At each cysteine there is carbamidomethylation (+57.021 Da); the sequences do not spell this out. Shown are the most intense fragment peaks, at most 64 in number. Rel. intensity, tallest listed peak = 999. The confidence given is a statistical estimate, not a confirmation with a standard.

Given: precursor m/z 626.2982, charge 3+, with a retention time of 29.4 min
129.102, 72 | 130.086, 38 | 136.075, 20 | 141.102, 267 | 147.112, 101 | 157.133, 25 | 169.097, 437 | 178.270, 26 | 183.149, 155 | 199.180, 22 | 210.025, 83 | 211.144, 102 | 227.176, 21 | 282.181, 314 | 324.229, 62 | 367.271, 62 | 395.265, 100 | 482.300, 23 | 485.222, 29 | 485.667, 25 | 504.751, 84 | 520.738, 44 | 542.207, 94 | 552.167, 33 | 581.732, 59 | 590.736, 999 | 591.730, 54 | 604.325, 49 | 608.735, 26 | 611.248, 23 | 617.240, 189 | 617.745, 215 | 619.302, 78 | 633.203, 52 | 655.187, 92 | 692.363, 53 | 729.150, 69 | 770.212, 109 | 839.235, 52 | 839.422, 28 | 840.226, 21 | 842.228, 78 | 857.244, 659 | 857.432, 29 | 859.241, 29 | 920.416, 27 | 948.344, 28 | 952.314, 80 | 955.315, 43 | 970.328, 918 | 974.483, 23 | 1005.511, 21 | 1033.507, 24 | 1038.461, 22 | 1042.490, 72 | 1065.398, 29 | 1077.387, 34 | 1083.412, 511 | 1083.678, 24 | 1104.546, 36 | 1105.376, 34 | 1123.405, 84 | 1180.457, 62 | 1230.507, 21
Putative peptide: VGQEHFPNEFTSGDGKK (about even, 60%); alternatively something else (about even, 40%)
Observed mass: 1875.873 Da
Explained peaks: 147.112 is y1, 129.102 is a2, 692.363 is y7, 130.086 is y1-NH3, 839.422 is y8, 1038.461 is b9

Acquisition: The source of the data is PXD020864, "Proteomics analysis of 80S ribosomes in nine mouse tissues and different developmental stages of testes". Sample origin: Mus musculus. Recorded for this sample: material: liver; time: adult; extract: 80S ribosome (monosome) proteins. The sample was digested using trypsin. Which instrument and fragmentation? Orbitrap Fusion Lumos and HCD.